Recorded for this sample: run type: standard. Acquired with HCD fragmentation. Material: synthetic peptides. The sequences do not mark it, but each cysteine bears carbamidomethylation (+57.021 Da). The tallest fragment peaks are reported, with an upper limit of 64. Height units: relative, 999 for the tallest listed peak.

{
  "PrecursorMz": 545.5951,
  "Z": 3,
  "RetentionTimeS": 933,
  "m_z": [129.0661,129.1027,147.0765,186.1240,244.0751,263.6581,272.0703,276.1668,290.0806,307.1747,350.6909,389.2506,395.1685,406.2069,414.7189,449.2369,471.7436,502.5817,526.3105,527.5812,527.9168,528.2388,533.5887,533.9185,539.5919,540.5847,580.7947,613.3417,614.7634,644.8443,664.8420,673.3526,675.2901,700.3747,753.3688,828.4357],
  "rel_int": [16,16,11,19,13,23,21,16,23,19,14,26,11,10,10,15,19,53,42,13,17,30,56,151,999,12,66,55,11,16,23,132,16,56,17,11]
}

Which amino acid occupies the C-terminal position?
R, that is, arginine.

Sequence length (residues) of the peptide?
It contains 14 residues.

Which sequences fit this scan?
ECGKAFNQSSHLTR
Chance of being right: 0.99

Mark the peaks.
parent-H2O+++ 539.5919, y_12++ 673.3526, y_10++ 580.7947, y_6 700.3747, y_5 613.3417, y_13+++ 502.5817, y_4 526.3105, y_3 389.2506, b_2 290.0806, y_12-NH3++ 664.8420, y_4++ 263.6581, b_2-H2O 272.0703, y_3-H2O++ 186.1240, y_8++ 471.7436, y_5++ 307.1747, y_13++ 753.3688, y_11++ 644.8443, y_2 276.1668, b_6-H2O 675.2901, y_12+++ 449.2369, y_6++ 350.6909, y_7 828.4357, b_11-H2O++ 614.7634, b_7-H2O++ 395.1685, y_7-NH3++ 406.2069, y_7++ 414.7189